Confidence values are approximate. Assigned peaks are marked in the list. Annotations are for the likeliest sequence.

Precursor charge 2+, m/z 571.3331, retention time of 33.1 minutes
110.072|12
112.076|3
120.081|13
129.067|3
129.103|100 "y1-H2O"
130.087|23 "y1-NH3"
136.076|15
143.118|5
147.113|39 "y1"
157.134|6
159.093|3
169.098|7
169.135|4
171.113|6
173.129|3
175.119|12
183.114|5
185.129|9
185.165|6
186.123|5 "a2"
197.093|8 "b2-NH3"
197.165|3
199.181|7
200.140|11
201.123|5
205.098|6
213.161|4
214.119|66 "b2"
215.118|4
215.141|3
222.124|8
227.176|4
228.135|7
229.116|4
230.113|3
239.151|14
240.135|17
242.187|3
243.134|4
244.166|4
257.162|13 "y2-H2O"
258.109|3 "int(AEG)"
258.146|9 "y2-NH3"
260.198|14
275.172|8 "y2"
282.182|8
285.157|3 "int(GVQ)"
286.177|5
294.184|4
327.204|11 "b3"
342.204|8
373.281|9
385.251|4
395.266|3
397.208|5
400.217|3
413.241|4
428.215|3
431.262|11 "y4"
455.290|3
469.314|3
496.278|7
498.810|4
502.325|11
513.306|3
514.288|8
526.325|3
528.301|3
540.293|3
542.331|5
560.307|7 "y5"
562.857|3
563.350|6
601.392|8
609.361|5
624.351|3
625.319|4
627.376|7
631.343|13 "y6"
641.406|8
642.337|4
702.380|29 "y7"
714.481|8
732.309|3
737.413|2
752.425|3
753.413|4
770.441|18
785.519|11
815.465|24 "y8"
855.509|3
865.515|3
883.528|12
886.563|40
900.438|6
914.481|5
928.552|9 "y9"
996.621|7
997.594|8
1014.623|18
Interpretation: VNILAAEGVQK
Confidence in the match: confident, 99%
PTMs: none | Calculated monoisotopic mass: 1140.6503 Da | Intensity explained: 41% | Bond coverage: 8 of 10 | Precursor neutral mass: 1140.652 Da

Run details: Digestion: trypsin. Fragmentation was carried out by HCD.